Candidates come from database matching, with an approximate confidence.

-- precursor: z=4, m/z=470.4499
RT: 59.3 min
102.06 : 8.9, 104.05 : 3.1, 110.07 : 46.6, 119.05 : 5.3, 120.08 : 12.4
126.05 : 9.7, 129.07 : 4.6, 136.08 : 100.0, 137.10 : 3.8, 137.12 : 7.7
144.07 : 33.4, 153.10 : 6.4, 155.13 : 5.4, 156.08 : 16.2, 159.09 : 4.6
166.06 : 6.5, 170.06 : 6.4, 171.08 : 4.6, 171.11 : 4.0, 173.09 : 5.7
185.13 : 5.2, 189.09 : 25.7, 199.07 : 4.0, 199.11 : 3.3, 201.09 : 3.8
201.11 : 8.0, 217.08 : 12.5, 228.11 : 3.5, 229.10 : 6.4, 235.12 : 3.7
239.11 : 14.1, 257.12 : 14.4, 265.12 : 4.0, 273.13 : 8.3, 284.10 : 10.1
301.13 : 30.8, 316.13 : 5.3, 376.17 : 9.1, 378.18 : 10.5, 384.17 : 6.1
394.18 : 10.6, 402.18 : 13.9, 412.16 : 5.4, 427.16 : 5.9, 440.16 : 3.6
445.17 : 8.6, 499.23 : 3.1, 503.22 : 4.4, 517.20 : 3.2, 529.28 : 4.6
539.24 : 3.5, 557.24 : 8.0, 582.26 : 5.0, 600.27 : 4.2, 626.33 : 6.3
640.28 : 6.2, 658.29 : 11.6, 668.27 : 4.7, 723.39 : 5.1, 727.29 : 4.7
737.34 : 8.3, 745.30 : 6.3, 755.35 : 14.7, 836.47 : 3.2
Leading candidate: DTYHPMSEYPTYHTH (high)
PTMs: none
Error: +1.4 ppm
Intensity explained: 72%
Bonds covered: 9 of 14
Protein: Mucin-1 (MUC1, P15941)
Species: Homo sapiens
Fragment ions:
156.08  y1
257.12  y2
129.07  y2^2+
394.18  y3
557.24  y4
658.29  y5
755.35  y6
378.18  y6^2+
217.08  b2
517.20  b4
745.30  b6
239.11  y2-H2O
376.17  y3-H2O
539.24  y4-H2O
640.28  y5-H2O
737.34  y6-H2O
199.07  b2-H2O
727.29  b6-H2O
189.09  a2
171.11  int PT-CO
199.11  int PT
201.11  int PM-CO
229.10  int PM
235.12  int HP
265.12  int TY
273.13  int YH-CO
301.13  int YH
316.13  int PMS
384.17  int TYH-H2O
402.18  int TYH
445.17  int PMSE
499.23  int TYHP
503.22  int TYHT
600.27  int PTYHT
102.06  imm E
104.05  imm M
110.07  imm H
136.08  imm Y

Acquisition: Source organism: Homo sapiens. Fragmentation: HCD.